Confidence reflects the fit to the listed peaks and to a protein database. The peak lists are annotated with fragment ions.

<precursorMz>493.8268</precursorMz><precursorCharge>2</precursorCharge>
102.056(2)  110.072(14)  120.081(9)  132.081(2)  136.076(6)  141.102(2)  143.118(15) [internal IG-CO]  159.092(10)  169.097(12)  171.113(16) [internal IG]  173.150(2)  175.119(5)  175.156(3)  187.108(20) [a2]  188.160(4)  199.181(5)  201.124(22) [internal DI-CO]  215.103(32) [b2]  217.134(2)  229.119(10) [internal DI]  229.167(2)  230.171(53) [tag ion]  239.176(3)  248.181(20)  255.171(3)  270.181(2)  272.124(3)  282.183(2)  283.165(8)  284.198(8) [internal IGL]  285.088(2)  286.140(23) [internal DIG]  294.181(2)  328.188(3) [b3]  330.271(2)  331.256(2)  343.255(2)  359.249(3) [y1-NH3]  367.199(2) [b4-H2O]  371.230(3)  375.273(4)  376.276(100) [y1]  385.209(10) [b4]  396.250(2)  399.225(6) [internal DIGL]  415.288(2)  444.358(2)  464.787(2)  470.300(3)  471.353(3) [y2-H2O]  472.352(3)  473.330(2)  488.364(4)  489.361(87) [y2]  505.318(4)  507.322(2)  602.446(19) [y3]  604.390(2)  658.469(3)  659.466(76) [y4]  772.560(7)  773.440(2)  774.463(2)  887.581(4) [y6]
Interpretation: VDIGLIK(+229.16) (99%)
Mods: a TMT 6/10/11-plex tag on K7; Chemical formula: C43[13C]4H84N9[15N]O12; Matched intensity: 74%; Cleavages seen: 6 of 6; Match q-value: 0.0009; Protein's organism: Bos taurus; Order not shown by the fragments: none

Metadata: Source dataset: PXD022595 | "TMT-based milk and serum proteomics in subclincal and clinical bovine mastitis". The biological source of the sample is Bos taurus. Sample details: material: serum. Proteins were proteolysed with trypsin. For these measurements the instrument was Q Exactive.